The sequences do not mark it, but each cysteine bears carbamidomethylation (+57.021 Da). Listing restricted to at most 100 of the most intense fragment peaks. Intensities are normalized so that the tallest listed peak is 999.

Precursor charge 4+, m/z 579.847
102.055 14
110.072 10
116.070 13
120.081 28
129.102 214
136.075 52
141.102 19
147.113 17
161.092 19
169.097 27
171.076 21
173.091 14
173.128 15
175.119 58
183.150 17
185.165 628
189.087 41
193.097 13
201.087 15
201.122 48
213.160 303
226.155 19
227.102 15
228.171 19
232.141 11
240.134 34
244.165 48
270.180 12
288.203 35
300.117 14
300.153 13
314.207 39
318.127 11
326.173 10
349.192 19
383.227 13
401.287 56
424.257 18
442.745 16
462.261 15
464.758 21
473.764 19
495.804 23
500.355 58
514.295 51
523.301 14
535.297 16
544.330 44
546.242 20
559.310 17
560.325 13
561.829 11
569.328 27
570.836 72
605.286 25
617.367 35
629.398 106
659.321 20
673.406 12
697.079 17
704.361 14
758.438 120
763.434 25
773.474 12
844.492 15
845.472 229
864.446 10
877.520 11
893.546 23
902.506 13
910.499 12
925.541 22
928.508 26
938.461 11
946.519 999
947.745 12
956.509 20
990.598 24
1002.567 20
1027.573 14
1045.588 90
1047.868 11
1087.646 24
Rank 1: KVPAAPPTKPEIPPPKVPEVPK
Confidence: strong, 90%
Modified residues: none
Molecular formula: C110H182N26O28
Theoretical neutral mass: 2315.3617 Da
Intensity explained: 13%
Backbone bonds with an ion: 8 of 21
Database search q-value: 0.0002
Protein match: Titin (Ttn, A2AT68)
Protein's organism: Mus musculus
Annotated peaks: immonium E (102.055) | y1-H2O (129.102) | y1 (147.113) | y2-H2O (226.155) | b2 (228.171) | y2 (244.165) | y9++ (495.804) | y10++ (544.330) | y5 (569.328) | y17+++ (617.367) | y20+++ (697.079) | y8 (893.546) | y17++ (925.541) | y9 (990.598) | y10 (1087.646)
Likely co-fragmented peptide: IVTSEEVIIR, charge 2, m/z 579.84; its peaks: y1 (175.119) | b2 (213.160) | y2 (288.203) | b3 (314.207) | y3 (401.287) | y4 (500.355) | y5 (629.398) | b6 (659.321) | y6 (758.438) | y7 (845.472) | y8 (946.519) | y9 (1045.588)

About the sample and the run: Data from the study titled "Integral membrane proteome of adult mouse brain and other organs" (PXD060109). In terms of species, the sample is from Mus musculus. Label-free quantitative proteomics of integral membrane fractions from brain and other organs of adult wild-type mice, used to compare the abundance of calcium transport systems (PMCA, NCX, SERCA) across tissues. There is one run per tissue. Conditions of this sample: genotype: wild type; material: skeletal muscle; extract: integral membrane fraction (carbonate-extracted); time: adult. The peptides come from proteins digested with trypsin.